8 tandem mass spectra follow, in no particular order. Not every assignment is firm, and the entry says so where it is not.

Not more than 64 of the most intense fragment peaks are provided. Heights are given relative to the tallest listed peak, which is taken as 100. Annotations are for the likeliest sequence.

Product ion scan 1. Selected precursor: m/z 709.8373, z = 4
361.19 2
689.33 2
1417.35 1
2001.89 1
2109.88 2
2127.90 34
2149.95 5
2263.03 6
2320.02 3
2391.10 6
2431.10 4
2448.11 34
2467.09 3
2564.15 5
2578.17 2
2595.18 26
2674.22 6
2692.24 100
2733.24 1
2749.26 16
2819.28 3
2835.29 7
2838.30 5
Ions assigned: y19 = 2149.95 | y20 = 2263.03 | y21 = 2391.10 | y22 = 2448.11 | y23 = 2595.18 | y24 = 2692.24 | y25 = 2749.26 | y22-NH3 = 2431.10 | y23-NH3 = 2578.17 | y24-H2O = 2674.22 | b18-H2O = 2001.89 | int. NFV = 361.19
Candidate: SGPFGQIFRPDNFVFGQSGAGNNWAK with a potassium ion in place of a proton (+37.956 Da); the site is not settled
Certainty: 0.40
Could also be: another sequence or form (confidence 0.60)

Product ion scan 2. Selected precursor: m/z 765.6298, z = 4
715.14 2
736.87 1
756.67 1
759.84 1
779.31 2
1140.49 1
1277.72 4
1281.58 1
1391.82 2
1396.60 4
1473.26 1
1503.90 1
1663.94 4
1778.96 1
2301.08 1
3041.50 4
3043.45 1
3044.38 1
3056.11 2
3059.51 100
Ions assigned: y13 = 1503.90 | y14 = 1663.94 | y15 = 1778.96 | b14 = 1396.60 | precursor = 3059.51
Candidate: DGNASGTTLLEALDC[Carbamidomethyl]ILPPTRPTDKPLR + a calcium ion in place of two protons (+37.947 Da) (site open)
Certainty: 0.40
Could also be: another sequence or form (confidence 0.60)

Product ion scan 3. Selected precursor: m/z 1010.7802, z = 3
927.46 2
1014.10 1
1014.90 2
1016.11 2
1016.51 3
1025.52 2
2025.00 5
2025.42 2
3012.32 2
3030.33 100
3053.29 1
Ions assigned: precursor = 3030.33
Candidate: VLDNYLTSPLPEEVDETSAEDEGVSQR with a calcium ion in place of two protons (+37.947 Da); the site is not settled
Certainty: 0.40
Could also be: another sequence or form (confidence 0.60)

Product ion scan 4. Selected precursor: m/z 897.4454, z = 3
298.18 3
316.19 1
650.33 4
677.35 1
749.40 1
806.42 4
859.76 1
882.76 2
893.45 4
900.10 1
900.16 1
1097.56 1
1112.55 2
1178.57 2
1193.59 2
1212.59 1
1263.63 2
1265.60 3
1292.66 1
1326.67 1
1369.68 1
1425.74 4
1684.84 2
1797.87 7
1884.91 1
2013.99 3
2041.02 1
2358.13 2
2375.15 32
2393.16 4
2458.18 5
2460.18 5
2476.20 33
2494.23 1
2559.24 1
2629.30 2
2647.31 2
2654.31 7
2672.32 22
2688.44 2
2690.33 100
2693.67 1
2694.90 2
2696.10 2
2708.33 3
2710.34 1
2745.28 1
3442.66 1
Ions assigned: y5 = 650.33 | y6 = 749.40 | y7 = 806.42 | y8 = 893.45 | y11 = 1178.57 | y12 = 1265.60 | y19 = 2013.99 | y22 = 2375.15 | y23 = 2476.20 | y24^3 = 859.76 | b3 = 316.19 | b6 = 677.35 | b12 = 1326.67 | b13 = 1425.74 | b17 = 1797.87 | b18 = 1884.91 | b20 = 2041.02 | y22-NH3 = 2358.13 | y23-H2O = 2458.18 | y24-H2O = 2559.24 | b3-H2O = 298.18 | precursor = 2690.33
Candidate: LTTPTYGDLNHLVSAT[Dehydrated]MSGVTTC[Carbamidomethyl]LR
Certainty: 0.35
Could also be: another sequence or form (confidence 0.65)

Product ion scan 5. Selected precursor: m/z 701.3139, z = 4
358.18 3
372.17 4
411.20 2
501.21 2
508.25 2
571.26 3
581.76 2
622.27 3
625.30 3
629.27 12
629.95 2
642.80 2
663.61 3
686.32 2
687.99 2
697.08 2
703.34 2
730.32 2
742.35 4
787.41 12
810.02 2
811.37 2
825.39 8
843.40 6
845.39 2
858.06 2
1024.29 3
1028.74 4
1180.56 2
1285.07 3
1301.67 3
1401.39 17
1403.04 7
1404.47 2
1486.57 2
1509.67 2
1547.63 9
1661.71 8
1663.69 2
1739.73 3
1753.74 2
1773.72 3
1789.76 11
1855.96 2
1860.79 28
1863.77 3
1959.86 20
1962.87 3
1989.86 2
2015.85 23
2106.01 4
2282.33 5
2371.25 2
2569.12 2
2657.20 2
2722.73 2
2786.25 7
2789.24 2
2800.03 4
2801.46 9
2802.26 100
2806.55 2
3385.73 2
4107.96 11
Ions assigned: y7 = 787.41 | y13 = 1509.67 | y15 = 1789.76 | y16 = 1860.79 | y17 = 1959.86 | y22^4 = 642.80 | b3 = 372.17 | b4 = 501.21 | b5 = 629.27 | b6 = 742.35 | b7 = 843.40 | b15 = 1739.73 | b17 = 2015.85 | b7-H2O = 825.39 | precursor = 2802.26 | int. PANQ = 411.20 | int. HEQL = 508.25
Candidate: AYHEQLTVAEITNAC[Carbamidomethyl]FEPANQMVK plus a calcium ion in place of two protons (+37.947 Da), site not determined
Certainty: 0.40
Could also be: another sequence or form (confidence 0.60)

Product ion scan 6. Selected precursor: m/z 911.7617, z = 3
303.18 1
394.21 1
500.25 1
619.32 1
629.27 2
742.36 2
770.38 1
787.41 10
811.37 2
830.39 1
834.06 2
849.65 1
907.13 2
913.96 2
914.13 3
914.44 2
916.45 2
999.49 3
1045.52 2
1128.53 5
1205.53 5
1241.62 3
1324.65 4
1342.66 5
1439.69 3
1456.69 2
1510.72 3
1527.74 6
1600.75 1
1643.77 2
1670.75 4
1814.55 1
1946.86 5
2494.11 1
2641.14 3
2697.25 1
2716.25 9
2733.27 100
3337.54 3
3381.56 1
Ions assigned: nothing assigned
Candidate: none found

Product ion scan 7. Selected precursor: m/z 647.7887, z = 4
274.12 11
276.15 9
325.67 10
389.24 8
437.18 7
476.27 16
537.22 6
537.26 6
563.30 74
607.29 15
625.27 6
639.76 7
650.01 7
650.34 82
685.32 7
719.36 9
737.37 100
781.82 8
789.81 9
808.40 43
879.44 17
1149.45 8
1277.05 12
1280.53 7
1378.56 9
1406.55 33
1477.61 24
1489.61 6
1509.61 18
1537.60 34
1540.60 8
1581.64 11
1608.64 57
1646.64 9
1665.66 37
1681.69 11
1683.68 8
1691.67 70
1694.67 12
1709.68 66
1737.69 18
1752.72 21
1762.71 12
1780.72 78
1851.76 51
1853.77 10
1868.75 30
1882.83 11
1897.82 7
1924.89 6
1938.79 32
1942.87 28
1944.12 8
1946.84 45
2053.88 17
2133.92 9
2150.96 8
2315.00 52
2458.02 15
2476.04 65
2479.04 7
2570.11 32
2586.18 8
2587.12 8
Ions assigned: y2 = 276.15 | y3 = 389.24 | y4 = 476.27 | y5 = 563.30 | y6 = 650.34 | y6^2 = 325.67 | y7 = 737.37 | y8 = 808.40 | y9 = 879.44 | y17 = 1868.75 | y21 = 2315.00 | b2 = 274.12 | b3 = 437.18 | b5 = 607.29 | b9 = 1149.45 | b11 = 1406.55 | b12 = 1537.60 | b13 = 1608.64 | b14 = 1709.68 | b15 = 1780.72 | b16 = 1851.76 | b17 = 1938.79 | y7-H2O = 719.36 | y20-H2O = 2133.92 | y22-NH3 = 2458.02 | b14-H2O = 1691.67 | b15-H2O = 1762.71 | a11 = 1378.56 | a12 = 1509.61 | a14 = 1681.69 | a15 = 1752.72
Candidate: LC[Carbamidomethyl]YVALDFEQEMATAASSSSLEK with a potassium ion in place of a proton (+37.956 Da) (unlocalised)
Certainty: 0.90

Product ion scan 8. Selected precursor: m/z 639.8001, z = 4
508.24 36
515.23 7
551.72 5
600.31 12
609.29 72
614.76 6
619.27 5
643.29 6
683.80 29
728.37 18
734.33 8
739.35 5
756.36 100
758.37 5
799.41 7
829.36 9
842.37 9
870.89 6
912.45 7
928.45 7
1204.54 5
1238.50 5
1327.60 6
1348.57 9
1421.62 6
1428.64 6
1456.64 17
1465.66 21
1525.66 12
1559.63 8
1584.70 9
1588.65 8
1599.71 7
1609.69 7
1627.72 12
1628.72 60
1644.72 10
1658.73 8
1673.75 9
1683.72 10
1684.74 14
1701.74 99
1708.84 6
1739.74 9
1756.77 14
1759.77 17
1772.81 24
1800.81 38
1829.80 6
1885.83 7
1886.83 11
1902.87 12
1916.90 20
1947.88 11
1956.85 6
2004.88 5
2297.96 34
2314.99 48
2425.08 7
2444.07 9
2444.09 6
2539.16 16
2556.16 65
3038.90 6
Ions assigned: y4 = 508.24 | y5 = 609.29 | y6 = 756.36 | y8 = 912.45 | y12^2 = 683.80 | y13 = 1465.66 | y14 = 1628.72 | y17 = 1885.83 | y18 = 1956.85 | y21 = 2314.99 | b5 = 600.31 | b7 = 728.37 | b8 = 799.41 | b9 = 928.45 | b13 = 1456.64 | b15 = 1644.72 | b16 = 1701.74 | b17 = 1800.81 | b18 = 1947.88 | y12-H2O = 1348.57 | y15-H2O = 1739.74 | y15-NH3^2 = 870.89 | y21-NH3 = 2297.96 | y22-H2O = 2425.08 | b14-H2O = 1525.66 | b15-NH3 = 1627.72 | b16-H2O = 1683.72 | b16-NH3 = 1684.74 | b16-H2O^2 = 842.37 | a16 = 1673.75 | a17 = 1772.81 | precursor = 2556.16 | y17+i = 1886.83
Candidate: IKWGDAGAEYVVESTGVFTTMEK with a potassium ion in place of a proton (+37.956 Da); the site is not settled
Certainty: 0.90

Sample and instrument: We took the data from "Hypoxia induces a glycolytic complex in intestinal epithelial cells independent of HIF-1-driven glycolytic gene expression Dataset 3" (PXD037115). Sample origin: Homo sapiens. The study asks how hypoxia promotes glycolysis beyond HIF-1-driven transcription of glycolytic enzymes. Rate-limiting glycolytic enzymes were immunoprecipitated from Caco-2 intestinal epithelial cells kept in normoxia or hypoxia (1% O2), and their interactomes were analysed by mass spectrometry. The peptides result from digestion with trypsin. Run on Q Exactive. Fragment peaks have been charge-reduced to 1+ wherever their charge could be determined.